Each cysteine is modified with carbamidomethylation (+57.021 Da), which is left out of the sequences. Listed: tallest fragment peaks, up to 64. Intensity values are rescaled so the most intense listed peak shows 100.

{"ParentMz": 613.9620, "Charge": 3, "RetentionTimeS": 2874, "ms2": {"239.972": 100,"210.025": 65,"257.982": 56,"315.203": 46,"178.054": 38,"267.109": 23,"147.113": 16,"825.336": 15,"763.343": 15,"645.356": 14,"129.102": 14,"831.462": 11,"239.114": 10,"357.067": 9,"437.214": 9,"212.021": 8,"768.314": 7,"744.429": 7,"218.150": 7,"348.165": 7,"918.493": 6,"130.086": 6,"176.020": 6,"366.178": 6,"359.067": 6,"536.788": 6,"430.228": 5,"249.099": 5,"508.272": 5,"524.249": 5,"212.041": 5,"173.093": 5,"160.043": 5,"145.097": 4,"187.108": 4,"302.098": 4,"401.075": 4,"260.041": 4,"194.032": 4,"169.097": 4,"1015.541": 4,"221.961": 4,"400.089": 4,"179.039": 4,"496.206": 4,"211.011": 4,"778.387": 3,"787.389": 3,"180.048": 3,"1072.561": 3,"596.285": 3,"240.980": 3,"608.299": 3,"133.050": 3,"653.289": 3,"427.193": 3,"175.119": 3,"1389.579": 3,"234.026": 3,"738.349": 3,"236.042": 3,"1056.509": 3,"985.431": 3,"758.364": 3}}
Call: HEVASEDGPSSVSKDPAK 99%
Mods: none | Chemical formula: C76H122N22O31 | Theoretical neutral mass: 1838.8646 Da | Precursor error: -0.3 ppm | Backbone bonds with an ion: 15 of 17 | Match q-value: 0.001
Annotated peaks:
y1-H2O	129.102
y1-NH3	130.086
y1	147.113
y2	218.150
a2	239.114
b2-H2O	249.099
b2	267.109
internal-EDG	302.098
y3	315.203
b3-H2O	348.165
b3	366.178
y4	430.228
b4	437.214
b10-H2O++	496.206
y10++	508.272
b5	524.249
y11++	536.788
y6	645.356
b6	653.289
y7	744.429
b15++	763.343
b7	768.314
y16-H2O++	778.387
y16++	787.389
b8	825.336
y8	831.462
y9	918.493
y10	1015.541
y11	1072.561

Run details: enzyme=trypsin. Tandem mass spectra were obtained on Q Exactive.